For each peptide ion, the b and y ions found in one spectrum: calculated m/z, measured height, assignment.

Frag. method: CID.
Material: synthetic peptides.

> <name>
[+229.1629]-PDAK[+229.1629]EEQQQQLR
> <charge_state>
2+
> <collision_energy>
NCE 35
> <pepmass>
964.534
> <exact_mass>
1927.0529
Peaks
442.250=300 b2
513.287=20 b3
544.320=10 y4
672.379=30 y5
692.877=50 b8²⁺
708.394=80 y9²⁺
743.912=1000 y10²⁺
756.907=50 b9²⁺
800.437=220 y6
801.426=60 y11²⁺
820.936=130 b10²⁺
870.545=100 b4
877.478=220 b11²⁺
929.480=250 y7
999.588=120 b5
1058.522=60 y8
1128.630=160 b6
1256.689=50 b7
1384.747=30 b8
1415.780=40 y9
1486.818=330 y10
1512.806=40 b9
1601.844=10 y11
1640.864=40 b10
1753.948=120 b11

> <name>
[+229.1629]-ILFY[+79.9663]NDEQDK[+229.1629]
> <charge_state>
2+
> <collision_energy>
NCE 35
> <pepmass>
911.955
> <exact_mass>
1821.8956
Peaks
343.254=120 b1
376.276=360 y1
456.338=80 b2
489.241=70 y6²⁺
491.303=40 y2
603.407=80 b3
610.755=10 y7²⁺
619.361=60 y3
684.290=20 y8²⁺
740.832=20 y9²⁺
748.404=200 y4
846.436=110 b4
863.431=1000 y5
960.479=60 b5
977.474=50 y6
1075.506=190 b6
1204.549=70 b7
1220.503=50 y7
1332.607=50 b8
1367.572=140 y8
1447.634=230 b9
1480.656=150 y9

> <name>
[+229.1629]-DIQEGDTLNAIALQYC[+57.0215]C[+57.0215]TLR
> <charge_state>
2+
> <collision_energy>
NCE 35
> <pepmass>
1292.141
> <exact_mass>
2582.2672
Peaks
458.281=110 b2
549.281=30 y4
586.340=200 b3
709.312=90 y5
715.382=290 b4
772.404=90 b5
872.375=290 y6
887.431=1000 b6
988.478=180 b7
1000.434=380 y7
1101.562=220 b8
1113.518=370 y8
1120.046=20 y19²⁺
1184.555=920 y9
1215.605=350 b9
1297.639=130 y10
1368.676=280 y11
1399.727=450 b11
1470.764=280 b12
1482.719=360 y12
1583.848=180 b13
1595.803=160 y13
1696.851=770 y14
1711.906=130 b14
1811.878=70 y15
1868.899=280 y16
1874.970=50 b15
1997.942=100 y17

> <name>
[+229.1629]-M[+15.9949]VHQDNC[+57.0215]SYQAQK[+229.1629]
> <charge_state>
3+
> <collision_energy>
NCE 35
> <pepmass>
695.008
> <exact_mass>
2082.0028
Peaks
307.170=24 b3²⁺
371.199=12 b4²⁺
376.276=361 y1
377.206=84 b1
428.713=96 b5²⁺
433.750=24 y5²⁺
476.274=48 b2
477.266=36 y6²⁺
485.734=72 b6²⁺
504.334=434 y2
557.282=145 y7²⁺
565.750=1000 b7²⁺
575.371=626 y3
609.266=253 b8²⁺
613.333=145 b3
614.303=133 y8²⁺
671.817=193 y9²⁺
703.430=217 y4
735.846=60 y10²⁺
741.392=84 b4
754.827=795 b10²⁺
790.345=422 b11²⁺
804.375=48 y11²⁺
853.910=24 y12²⁺
854.374=205 b12²⁺
856.418=60 b5
866.493=145 y5
953.525=145 y6
970.461=48 b6
1113.556=48 y7
1130.492=12 b7
1217.524=12 b8
1227.599=36 y8
1342.626=12 y9

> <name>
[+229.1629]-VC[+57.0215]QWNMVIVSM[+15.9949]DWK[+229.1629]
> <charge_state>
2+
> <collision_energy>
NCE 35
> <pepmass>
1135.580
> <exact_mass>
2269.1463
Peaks
329.239=30 b1
376.276=110 y1
489.269=80 b2
562.355=1000 y2
617.328=130 b3
677.382=90 y3
734.380=20 y10²⁺
803.407=150 b4
824.417=30 y4
911.449=230 y5
917.450=280 b5
971.465=10 y13²⁺
1010.518=200 y6
1048.491=420 b6
1123.602=60 y7
1147.559=430 b7
1222.670=100 y8
1260.643=490 b8
1353.711=70 y9
1359.711=490 b9
1446.744=80 b10
1467.754=80 y10
1593.779=10 b11
1653.833=40 y11
1708.806=290 b12
1781.892=20 y12
1894.885=30 b13
1941.922=40 y13

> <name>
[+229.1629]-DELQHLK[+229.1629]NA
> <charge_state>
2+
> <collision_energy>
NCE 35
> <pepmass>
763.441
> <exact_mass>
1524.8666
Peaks
345.197=330 b1
406.253=10 y5²⁺
426.724=10 b5²⁺
470.282=10 y6²⁺
474.240=320 b2
483.266=20 b6²⁺
526.824=30 y7²⁺
561.356=420 y3
587.324=290 b3
591.346=70 y8²⁺
661.895=950 b7²⁺
674.440=520 y4
715.382=470 b4
718.917=1000 b8²⁺
811.499=470 y5
852.441=360 b5
939.557=190 y6
965.525=260 b6
1052.641=230 y7
1181.684=240 y8

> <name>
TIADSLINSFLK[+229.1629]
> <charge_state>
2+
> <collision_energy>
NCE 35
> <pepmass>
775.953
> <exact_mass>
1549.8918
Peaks
286.176=30 b3
376.276=990 y1
401.203=80 b4
475.797=10 y6²⁺
488.235=70 b5
489.360=940 y2
532.339=110 y7²⁺
575.855=60 y8²⁺
601.319=250 b6
633.369=80 y9²⁺
636.428=420 y3
668.887=370 y10²⁺
714.403=330 b7
723.460=490 y4
725.429=90 y11²⁺
828.446=190 b8
837.503=1000 y5
915.478=180 b9
950.587=550 y6
1062.547=180 b10
1063.671=230 y7
1150.703=60 y8
1175.631=430 b11
1265.730=80 y9
1336.767=30 y10

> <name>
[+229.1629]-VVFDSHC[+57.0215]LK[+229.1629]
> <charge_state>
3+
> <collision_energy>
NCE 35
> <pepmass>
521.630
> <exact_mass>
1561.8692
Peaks
325.199=30 y3²⁺
329.239=20 b1
376.276=250 y1
393.728=120 y4²⁺
428.307=70 b2
437.244=1000 y5²⁺
457.750=110 b6²⁺
489.360=380 y2
494.758=20 y6²⁺
537.766=150 b7²⁺
575.375=20 b3
594.308=60 b8²⁺
649.390=590 y3
690.402=760 b4
777.434=220 b5
914.493=30 b6

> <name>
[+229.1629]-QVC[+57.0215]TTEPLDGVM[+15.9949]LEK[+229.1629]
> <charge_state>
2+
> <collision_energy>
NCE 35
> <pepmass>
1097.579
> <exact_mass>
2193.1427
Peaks
358.229=59 b1
376.276=118 y1
457.297=118 b2
617.328=59 b3
618.402=59 y3
718.376=59 b4
765.438=59 y4
819.423=118 b5
921.528=647 y6
948.466=647 b6
1158.603=118 b8
1246.691=471 y9
1273.630=1000 b9
1375.734=59 y10
1429.719=118 b11
1737.860=59 y13
1818.881=59 b14

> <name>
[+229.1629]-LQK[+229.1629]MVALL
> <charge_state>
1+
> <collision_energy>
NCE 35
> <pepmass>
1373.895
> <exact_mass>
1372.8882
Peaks
471.313=20 b2
828.571=240 b3
903.590=60 y6
959.611=480 b4
1031.648=90 y7
1058.680=660 b5
1129.717=890 b6
1242.801=1000 b7